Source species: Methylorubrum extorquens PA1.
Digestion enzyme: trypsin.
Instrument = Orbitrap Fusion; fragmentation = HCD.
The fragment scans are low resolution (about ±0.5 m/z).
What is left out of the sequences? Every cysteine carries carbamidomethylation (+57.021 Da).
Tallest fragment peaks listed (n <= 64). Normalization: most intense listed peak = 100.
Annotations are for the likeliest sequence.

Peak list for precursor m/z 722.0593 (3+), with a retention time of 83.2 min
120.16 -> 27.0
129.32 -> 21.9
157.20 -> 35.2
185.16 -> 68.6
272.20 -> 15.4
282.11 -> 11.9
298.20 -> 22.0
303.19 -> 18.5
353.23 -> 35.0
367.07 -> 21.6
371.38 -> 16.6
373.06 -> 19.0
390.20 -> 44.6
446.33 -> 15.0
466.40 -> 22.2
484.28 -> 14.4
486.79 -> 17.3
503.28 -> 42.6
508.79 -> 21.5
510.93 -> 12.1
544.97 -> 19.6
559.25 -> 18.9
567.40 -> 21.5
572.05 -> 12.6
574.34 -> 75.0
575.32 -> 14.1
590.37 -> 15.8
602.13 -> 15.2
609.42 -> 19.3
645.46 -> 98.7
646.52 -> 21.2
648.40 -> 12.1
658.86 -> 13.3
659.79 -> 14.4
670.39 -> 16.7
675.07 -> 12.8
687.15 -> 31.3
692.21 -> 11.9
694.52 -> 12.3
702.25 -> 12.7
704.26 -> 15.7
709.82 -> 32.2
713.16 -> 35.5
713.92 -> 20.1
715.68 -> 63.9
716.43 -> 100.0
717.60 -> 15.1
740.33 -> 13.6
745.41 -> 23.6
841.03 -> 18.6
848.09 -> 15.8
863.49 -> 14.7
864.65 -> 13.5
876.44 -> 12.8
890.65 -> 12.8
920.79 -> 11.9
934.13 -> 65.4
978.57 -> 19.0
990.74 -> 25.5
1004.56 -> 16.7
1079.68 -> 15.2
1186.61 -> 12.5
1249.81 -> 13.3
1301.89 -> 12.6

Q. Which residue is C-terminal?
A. Arginine (R)

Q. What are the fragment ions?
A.
716.43,y(7)
645.46,y(6)
574.34,y(5)
185.16,b(2)
934.13,y(18)²⁺
390.20,y(3)
503.28,y(4)
157.20,a(2) or y(1)-H2O
120.16,imm(F)
990.74,y(19)²⁺
466.40,b(5)-H2O
298.20,b(3)
646.52,y(6)+i
978.57,y(9)
841.03,y(16)²⁺
303.19,y(2)
486.79,b(10)²⁺
1079.68,y(10)
717.60,y(7)+i
863.49,y(8)
484.28,b(5)
575.32,y(5)+i
740.33,y(14)²⁺
1249.81,y(12)
890.65,y(17)²⁺
1186.61,b(12)

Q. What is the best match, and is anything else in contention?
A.
* ALLSVSDKTGLTDFAAALSQR [99%]

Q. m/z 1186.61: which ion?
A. m/z 1186.61 represents b(12), namely the first 12 residues (ALLSVSDKTGLT), charge 1+.

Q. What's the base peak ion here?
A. m/z 716.43 = y(7); the last 7 residues (AAALSQR), charge 1+.